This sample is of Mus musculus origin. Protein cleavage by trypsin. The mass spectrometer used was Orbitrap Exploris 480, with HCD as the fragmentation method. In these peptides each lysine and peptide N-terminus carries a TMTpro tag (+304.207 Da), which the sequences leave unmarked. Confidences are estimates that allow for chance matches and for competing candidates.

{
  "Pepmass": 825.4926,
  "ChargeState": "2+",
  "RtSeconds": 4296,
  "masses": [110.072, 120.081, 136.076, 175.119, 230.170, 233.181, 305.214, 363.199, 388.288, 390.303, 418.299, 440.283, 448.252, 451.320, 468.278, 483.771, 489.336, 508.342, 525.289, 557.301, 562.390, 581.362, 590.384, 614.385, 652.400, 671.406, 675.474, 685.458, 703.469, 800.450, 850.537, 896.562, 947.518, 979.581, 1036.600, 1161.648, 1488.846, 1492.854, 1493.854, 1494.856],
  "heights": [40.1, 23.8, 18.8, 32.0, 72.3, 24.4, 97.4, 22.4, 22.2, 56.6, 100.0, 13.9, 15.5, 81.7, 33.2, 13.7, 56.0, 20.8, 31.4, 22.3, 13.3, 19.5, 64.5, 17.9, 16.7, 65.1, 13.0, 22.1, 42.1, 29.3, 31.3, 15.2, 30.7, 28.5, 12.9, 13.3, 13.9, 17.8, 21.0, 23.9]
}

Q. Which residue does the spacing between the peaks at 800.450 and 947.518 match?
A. A difference of 147.068 is observed; it matches phenylalanine (F), residue mass 147.068.

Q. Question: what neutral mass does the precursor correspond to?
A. 1648.971 Da, from (m/z − 1.00728) × 2.

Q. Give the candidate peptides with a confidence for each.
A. LATLFEGYK (high, 99%)

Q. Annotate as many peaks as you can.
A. 120.08 (Imm-F), 136.08 (Imm-Y), 305.21 (whole tag), 390.30 (a1), 418.30 (b1), 451.32 (y1), 489.34 (b2), 562.39 (a3), 590.38 (b3), 614.39 (y2), 671.41 (y3), 675.47 (a4), 685.46 (b4-18), 703.47 (b4), 800.45 (y4), 850.54 (b5), 947.52 (y5), 979.58 (b6), 1036.60 (b7), 1161.65 (y7)

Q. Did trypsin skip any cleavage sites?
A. Missed sites: 0.